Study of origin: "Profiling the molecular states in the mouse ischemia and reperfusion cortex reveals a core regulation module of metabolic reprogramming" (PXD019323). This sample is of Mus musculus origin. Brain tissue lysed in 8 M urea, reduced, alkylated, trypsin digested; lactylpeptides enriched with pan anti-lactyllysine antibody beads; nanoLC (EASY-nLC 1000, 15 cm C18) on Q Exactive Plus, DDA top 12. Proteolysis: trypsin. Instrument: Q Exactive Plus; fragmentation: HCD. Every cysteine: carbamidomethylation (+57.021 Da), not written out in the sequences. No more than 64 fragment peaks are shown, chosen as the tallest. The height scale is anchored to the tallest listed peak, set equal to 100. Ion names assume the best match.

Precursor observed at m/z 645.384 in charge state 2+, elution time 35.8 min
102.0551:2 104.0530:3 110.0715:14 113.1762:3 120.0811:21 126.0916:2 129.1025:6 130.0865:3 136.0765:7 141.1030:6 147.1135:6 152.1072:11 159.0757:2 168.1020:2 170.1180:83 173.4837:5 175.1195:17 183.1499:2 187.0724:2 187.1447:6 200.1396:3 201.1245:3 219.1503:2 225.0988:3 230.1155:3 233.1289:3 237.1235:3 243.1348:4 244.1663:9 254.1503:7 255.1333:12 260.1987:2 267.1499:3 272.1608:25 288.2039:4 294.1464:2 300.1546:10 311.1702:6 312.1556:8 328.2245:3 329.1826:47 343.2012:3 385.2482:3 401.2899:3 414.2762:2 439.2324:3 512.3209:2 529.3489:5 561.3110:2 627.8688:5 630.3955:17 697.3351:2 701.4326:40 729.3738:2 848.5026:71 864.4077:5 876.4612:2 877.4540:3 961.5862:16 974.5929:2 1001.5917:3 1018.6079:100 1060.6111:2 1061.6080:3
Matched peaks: 175.1195: y1; 288.2039: y2; 401.2899: y3; 529.3489: y4; 630.3955: y5; 701.4326: y6; 848.5026: y7; 961.5862: y8; 1018.6079: y9; 272.1608: b2; 329.1826: b3; 512.3209: y4-17; 254.1503: b2-18; 255.1333: b2-17; 311.1702: b3-18; 312.1556: b3-17; 244.1663: a2; 230.1155: int. TQ; 343.2012: int. TQL; 385.2482: int. K[+86.0368]GL; 120.0811: imm F
Top hit: GK[+86.0368]GLFATQLIR
Posterior probability: 0.90
Formula: C59H100N16O16
Calculated monoisotopic mass: 1288.7503 Da
Backbone bonds with an ion: 9 of 10
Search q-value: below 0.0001
Precursor neutral mass: 1288.753 Da
Residues whose order the peaks leave open: G1-K2